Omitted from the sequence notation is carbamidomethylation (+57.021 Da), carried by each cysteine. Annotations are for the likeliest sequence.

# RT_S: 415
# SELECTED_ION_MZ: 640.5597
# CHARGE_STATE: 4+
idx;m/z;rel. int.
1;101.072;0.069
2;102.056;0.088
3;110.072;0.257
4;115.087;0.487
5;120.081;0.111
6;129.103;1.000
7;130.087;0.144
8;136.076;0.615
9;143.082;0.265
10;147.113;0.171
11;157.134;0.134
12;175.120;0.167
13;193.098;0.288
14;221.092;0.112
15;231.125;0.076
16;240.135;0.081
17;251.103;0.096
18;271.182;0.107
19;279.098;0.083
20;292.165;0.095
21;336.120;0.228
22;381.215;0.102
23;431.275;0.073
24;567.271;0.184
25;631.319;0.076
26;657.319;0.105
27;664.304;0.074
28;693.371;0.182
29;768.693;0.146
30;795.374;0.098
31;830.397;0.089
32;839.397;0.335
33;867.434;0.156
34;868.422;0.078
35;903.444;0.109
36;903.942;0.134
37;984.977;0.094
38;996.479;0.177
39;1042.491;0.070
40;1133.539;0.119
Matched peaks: 147.113 -> y1, 381.215 -> y3, 867.434 -> y7, 996.479 -> y8, 1133.539 -> y9, 567.271 -> y9^2, 631.319 -> y10^2, 839.397 -> y14^2, 903.444 -> y15^2, 984.977 -> y16^2, 1042.491 -> y17^2, 768.693 -> y19^3, 143.082 -> b2, 129.103 -> y1-H2O, 130.087 -> y1-NH3, 830.397 -> y14-H2O^2, 115.087 -> a2, 193.098 -> int. GY-CO, 221.092 -> int. GY, 251.103 -> int. YD-CO, 279.098 -> int. YD, 292.165 -> int. YK, 336.120 -> int. GYD, 101.072 -> Q immonium, 102.056 -> E immonium, 110.072 -> H immonium, 136.076 -> Y immonium, 903.942 -> y15^2 13C
Best hit: AALGYDYKGETEKHESQRDYAK (prob. 0.99)
PTMs: none | Calculated mass: 2558.2037 Da | Matched intensity: 82% | Protein match: Hematopoietic lineage cell-specific protein (HCLS1, P14317) | Location: 171-192 | Order not shown by the fragments: G4-Y5, G9-E12, S16-D19, Y20-A21

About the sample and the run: In terms of species, the sample is from Homo sapiens. Sample details: material: peripheral blood mononuclear cells; treatment: inflammatory stimulation plus dexamethasone; extract: nuclear proteins; method: Q Exactive LC-MS/MS. Protease for the digest: trypsin. Method used for fragmentation: HCD.